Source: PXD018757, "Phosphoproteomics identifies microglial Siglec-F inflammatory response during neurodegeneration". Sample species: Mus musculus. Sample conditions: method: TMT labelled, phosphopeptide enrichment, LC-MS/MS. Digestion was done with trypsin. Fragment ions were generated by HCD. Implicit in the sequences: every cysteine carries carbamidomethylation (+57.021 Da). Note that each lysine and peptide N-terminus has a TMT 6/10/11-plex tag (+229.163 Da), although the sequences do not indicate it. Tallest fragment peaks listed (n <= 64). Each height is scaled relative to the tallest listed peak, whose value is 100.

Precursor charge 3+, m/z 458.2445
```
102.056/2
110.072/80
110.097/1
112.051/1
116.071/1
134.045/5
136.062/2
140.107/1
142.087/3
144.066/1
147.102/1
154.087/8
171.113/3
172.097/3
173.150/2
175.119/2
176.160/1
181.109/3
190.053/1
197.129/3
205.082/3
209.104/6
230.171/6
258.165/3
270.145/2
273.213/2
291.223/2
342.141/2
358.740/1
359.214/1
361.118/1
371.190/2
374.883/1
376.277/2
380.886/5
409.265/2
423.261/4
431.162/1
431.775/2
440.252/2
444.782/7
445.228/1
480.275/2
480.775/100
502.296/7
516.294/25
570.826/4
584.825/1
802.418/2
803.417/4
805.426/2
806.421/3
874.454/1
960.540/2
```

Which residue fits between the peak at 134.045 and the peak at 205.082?
They sit 71.037 apart, and that matches alanine (A) (residue mass 71.037).

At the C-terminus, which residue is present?
Residue: aspartate (D).

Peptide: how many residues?
The peptide has 8 residues.

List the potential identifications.
EKEDAHAD
Probability correct: 99%

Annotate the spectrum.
{"102.056": "Imm-E", "110.072": "Imm-H", "134.045": "y1", "181.109": "int. AH-CO", "205.082": "y2", "209.104": "int. AH", "230.171": "tag ion", "342.141": "y3", "358.740": "b2++", "359.214": "b1", "423.261": "b3++", "480.775": "b4++", "516.294": "b5++", "584.825": "b6++", "960.540": "b4"}

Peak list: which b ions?
b1, b2, b3, b4, b5 and b6.

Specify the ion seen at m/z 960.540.
The peak at m/z 960.540 is b4: the first 4 residues (EKED), charge 1+.

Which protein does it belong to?
Neuronal cell adhesion molecule (Nrcam, Q810U4), residues 1154 to 1161.